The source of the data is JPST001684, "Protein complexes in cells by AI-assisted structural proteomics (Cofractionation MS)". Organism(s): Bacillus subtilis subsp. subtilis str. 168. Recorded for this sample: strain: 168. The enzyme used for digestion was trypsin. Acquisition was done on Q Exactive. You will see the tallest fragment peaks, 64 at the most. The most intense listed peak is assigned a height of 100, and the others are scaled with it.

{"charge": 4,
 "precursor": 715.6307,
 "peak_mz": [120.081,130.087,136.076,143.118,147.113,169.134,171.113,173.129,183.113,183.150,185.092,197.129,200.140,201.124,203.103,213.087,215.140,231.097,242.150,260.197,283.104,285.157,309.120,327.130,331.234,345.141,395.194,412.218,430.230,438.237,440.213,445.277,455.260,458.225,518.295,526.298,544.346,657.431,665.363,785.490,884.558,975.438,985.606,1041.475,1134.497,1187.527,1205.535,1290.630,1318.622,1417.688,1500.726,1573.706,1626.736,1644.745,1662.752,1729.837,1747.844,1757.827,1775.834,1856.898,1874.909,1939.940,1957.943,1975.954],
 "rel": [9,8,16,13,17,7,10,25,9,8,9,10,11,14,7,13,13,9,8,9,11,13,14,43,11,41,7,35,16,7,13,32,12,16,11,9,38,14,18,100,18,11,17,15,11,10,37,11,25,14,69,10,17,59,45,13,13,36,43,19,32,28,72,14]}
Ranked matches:
- ETNIPVFHDDQHGTAIVTVAGLVNALK: 99%
Chemical formula: C127H203N35O40; Bonds covered: 14 of 26; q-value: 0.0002; From protein: Bifunctional malic/malolactic enzyme (ytsJ, O34962); Protein positions: 150-176; Protein's organism: Bacillus subtilis; Stretches of unproven order: E1-T2, P5-A15, A20-G21
What each peak is: [(120.081, "immonium F"), (130.087, "y_1-NH3+"), (143.118, "int VA-CO"), (147.113, "y_1+"), (169.134, "int PV-CO"), (171.113, "int VA"), (173.129, "int VT-CO"), (183.113, "int VT-H2O"), (197.129, "int PV"), (201.124, "int VT"), (203.103, "a_2+"), (213.087, "b_2-H2O+"), (231.097, "b_2+"), (242.150, "int AGL"), (260.197, "y_2+"), (285.157, "int VNA"), (327.130, "b_3-H2O+"), (331.234, "y_3+"), (345.141, "b_3+"), (430.230, "a_4+"), (440.213, "b_4-H2O+"), (445.277, "y_4+"), (458.225, "b_4+"), (544.346, "y_5+"), (657.431, "y_6+"), (785.490, "y_8+"), (884.558, "y_9+"), (985.606, "y_10+"), (1573.706, "b_14-H2O+"), (1644.745, "b_15-H2O+"), (1662.752, "b_15+"), (1747.844, "a_16+"), (1757.827, "b_16-H2O+"), (1775.834, "b_16+"), (1856.898, "b_17-H2O+"), (1874.909, "b_17+"), (1957.943, "b_18-H2O+"), (1975.954, "b_18+")]